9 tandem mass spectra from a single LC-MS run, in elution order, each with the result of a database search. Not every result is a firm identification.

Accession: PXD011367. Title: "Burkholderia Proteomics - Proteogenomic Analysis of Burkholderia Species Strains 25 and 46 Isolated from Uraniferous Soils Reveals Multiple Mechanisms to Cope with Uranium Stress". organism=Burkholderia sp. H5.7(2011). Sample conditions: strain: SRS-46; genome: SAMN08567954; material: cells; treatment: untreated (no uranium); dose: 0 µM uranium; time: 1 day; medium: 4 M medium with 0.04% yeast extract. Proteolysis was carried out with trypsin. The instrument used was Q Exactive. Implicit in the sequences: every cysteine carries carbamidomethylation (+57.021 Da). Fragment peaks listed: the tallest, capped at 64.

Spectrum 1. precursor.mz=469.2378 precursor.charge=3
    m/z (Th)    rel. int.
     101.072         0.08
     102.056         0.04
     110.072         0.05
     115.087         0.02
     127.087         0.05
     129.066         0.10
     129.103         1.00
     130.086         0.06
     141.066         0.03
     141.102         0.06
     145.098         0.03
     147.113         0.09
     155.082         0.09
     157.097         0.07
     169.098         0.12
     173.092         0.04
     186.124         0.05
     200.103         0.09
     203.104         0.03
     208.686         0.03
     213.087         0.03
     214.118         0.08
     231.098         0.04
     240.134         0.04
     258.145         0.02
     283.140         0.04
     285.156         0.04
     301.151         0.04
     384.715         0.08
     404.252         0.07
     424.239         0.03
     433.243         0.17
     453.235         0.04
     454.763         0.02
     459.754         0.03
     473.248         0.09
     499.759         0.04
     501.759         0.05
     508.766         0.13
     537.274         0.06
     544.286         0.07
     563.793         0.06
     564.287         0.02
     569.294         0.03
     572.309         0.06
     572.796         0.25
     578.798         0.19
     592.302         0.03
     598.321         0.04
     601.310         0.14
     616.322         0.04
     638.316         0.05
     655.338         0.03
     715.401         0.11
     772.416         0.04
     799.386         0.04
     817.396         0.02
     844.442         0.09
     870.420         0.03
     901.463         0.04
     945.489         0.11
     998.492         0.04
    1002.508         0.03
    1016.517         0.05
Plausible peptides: not identified

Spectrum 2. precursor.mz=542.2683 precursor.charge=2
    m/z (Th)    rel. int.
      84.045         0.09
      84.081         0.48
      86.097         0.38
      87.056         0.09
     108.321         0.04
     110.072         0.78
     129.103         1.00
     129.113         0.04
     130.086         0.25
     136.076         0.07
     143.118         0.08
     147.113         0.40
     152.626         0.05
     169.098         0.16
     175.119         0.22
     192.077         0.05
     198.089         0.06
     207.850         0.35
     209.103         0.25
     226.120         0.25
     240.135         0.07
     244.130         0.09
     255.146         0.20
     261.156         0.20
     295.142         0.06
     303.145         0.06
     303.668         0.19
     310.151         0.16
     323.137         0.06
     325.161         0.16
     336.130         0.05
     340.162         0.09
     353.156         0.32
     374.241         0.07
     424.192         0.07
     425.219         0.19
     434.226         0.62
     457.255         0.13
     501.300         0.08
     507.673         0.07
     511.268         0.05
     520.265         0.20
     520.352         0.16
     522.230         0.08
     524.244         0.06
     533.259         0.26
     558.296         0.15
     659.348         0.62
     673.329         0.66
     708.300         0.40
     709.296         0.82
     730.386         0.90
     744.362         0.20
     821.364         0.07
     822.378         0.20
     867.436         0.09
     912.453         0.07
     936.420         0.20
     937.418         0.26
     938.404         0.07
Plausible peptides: not identified

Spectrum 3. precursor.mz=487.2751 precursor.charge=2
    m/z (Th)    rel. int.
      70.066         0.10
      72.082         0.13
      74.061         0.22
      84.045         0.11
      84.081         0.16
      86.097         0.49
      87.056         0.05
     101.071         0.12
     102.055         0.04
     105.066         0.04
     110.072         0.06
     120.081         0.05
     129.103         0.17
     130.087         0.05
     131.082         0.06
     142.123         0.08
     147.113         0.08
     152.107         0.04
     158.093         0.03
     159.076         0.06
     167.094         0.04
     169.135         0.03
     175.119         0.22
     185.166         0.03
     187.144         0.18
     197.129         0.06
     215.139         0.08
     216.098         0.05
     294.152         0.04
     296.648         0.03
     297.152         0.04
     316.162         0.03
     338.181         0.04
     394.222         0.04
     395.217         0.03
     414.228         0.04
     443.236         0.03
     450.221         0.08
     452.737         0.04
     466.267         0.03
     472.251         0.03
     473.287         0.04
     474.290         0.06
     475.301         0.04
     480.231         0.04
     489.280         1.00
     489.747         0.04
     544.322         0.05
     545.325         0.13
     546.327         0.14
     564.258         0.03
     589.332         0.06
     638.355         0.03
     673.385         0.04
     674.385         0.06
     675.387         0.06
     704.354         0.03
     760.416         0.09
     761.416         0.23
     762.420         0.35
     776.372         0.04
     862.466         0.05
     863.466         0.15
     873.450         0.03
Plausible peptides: unassigned

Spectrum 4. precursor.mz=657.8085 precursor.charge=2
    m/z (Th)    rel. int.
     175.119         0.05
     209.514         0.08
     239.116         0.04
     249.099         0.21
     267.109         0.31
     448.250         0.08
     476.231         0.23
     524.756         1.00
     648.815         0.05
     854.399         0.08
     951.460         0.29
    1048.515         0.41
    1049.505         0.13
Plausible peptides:
1. EHPHYQPNHR | low, 45%
Ion assignments: y8²⁺ (524.756), y8 (1048.515), b2 (267.109), y7 (951.460), y7²⁺ (476.231), b2-H2O (249.099), y1 (175.119), a2 (239.116)

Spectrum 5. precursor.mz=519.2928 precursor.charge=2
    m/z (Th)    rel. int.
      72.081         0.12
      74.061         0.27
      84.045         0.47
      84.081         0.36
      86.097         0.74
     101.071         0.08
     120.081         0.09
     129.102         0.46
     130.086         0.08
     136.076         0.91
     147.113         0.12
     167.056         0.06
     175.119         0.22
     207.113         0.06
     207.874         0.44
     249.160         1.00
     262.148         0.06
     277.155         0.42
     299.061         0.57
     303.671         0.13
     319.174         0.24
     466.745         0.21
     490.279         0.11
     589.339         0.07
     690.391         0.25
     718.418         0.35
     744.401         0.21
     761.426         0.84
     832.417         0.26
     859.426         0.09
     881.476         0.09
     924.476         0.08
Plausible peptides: no peptide assigned

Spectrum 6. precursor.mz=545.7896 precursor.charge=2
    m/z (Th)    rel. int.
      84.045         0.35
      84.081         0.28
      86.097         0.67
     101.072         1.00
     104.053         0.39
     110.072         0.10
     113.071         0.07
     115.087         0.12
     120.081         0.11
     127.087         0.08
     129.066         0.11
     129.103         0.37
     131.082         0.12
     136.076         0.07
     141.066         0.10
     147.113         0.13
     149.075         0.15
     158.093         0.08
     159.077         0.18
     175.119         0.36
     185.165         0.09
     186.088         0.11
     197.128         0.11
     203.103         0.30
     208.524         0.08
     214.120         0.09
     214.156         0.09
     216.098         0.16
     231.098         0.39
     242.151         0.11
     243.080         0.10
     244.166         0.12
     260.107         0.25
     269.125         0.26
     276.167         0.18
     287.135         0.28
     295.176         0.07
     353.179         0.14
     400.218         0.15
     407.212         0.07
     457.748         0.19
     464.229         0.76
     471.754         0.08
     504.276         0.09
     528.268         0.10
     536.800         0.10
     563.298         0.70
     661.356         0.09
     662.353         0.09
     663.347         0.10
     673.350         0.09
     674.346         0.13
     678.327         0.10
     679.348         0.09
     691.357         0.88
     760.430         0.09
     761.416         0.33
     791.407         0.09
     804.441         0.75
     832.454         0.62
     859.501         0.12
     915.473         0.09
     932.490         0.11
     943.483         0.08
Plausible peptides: no reliable match

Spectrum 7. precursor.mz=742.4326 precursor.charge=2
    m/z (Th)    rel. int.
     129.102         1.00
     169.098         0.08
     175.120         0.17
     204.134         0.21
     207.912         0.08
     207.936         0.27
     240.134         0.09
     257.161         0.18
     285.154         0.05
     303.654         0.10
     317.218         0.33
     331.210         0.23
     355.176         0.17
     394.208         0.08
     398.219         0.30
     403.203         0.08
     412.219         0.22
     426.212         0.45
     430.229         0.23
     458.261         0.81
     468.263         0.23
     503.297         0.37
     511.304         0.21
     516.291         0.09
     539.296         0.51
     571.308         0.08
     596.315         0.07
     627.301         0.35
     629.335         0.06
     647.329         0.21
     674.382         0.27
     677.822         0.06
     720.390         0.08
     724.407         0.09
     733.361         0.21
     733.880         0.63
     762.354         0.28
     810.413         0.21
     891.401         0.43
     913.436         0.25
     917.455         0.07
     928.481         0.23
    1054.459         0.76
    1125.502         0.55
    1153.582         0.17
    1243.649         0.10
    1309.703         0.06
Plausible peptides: unknown

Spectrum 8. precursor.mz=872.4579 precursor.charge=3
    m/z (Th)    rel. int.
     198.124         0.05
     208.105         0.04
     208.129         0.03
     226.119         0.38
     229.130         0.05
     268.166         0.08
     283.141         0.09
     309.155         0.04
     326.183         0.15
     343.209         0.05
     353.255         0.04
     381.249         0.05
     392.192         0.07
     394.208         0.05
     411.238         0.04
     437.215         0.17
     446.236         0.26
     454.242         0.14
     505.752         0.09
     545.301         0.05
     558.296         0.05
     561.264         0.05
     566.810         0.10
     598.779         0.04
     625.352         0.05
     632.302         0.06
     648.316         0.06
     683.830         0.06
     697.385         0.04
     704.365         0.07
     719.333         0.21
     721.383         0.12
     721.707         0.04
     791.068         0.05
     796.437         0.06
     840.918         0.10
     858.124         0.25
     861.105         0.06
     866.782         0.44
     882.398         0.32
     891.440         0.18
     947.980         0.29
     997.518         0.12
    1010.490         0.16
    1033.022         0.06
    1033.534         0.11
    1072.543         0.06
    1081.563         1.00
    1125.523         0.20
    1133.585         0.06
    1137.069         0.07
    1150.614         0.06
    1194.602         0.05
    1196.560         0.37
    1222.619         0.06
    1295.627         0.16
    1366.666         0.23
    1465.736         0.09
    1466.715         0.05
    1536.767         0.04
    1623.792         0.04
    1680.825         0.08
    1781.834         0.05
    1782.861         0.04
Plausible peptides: unidentified

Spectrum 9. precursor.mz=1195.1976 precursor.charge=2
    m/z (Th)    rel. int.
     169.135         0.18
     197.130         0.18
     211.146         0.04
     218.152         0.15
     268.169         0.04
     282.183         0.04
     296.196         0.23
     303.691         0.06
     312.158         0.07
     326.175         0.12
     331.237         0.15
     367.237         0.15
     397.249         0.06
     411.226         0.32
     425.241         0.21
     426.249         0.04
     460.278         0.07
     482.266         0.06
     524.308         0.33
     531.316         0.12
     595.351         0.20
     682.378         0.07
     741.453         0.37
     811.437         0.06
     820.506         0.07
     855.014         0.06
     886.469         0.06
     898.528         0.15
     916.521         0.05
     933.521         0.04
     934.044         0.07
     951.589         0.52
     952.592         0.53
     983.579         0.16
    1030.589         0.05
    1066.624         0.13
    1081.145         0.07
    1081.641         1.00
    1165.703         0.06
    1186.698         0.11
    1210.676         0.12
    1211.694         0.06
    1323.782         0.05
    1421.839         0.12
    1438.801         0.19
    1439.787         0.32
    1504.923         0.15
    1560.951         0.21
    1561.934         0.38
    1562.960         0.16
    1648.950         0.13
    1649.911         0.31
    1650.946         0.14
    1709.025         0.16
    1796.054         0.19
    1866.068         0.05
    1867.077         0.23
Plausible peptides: unassigned